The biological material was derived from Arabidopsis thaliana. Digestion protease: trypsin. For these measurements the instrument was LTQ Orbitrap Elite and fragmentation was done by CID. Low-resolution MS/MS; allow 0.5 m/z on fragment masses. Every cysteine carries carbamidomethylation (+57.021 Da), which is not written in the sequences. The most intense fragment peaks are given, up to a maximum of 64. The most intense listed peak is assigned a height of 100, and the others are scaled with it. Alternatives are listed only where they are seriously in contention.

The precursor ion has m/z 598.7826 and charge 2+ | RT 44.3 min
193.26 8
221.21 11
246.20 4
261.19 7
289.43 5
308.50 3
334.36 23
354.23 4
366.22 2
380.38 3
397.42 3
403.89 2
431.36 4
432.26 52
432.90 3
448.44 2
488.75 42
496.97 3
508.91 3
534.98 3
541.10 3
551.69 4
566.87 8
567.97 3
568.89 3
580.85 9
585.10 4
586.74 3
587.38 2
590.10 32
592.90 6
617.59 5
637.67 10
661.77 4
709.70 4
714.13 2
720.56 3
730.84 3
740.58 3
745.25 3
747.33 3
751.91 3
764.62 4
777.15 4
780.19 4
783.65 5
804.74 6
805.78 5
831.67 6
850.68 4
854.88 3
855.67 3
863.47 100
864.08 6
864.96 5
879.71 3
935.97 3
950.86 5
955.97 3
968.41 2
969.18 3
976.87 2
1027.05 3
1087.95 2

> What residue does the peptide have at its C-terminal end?
Arginine, R.

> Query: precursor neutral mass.
Mass (neutral) 1195.551 Da, computed as (m/z − 1.00728) × 2.

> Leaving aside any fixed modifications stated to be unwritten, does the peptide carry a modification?
Nope.

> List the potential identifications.
GYLPEGFEER (high)

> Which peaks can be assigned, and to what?
* 193.26 = a(2)
* 221.21 = b(2)
* 334.36 = b(3)
* 431.36 = b(4)
* 432.26 = y(7) 2+
* 488.75 = y(8) 2+
* 590.10 = parent-H2O 2+
* 617.59 = b(6)
* 637.67 = y(5)
* 764.62 = b(7)
* 863.47 = y(7)